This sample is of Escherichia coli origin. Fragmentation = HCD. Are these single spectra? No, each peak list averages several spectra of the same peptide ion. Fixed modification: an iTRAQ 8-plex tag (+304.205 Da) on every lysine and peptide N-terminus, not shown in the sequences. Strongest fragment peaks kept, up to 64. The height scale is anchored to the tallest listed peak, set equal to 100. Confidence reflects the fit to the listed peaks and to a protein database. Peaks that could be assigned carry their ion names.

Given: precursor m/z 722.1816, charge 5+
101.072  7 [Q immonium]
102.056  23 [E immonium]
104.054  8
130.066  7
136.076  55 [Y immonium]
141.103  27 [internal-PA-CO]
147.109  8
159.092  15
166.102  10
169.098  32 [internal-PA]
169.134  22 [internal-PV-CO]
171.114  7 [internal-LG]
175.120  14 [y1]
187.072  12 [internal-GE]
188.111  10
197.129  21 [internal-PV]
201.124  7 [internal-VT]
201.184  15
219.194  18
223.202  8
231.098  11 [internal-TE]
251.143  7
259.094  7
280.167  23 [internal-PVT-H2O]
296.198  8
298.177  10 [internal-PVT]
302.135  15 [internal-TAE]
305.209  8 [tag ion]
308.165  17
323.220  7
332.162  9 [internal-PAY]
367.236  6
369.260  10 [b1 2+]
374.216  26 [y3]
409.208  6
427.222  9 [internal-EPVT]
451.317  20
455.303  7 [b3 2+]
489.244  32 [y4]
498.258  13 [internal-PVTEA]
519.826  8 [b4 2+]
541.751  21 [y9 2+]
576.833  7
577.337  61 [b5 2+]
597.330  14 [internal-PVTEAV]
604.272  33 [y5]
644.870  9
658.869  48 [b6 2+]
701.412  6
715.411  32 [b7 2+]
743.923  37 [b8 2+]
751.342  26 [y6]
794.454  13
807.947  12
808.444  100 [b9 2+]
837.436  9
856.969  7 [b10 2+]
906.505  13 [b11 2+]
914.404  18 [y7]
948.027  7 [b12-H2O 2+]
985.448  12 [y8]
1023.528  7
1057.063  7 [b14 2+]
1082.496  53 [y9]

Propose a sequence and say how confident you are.
KTAEDYLGEPVTEAVITVPAYFN[Deamidated]DAQR [firm]

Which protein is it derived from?
Chaperone protein DnaK (dnaK, P0A6Y8), residues 125 to 151.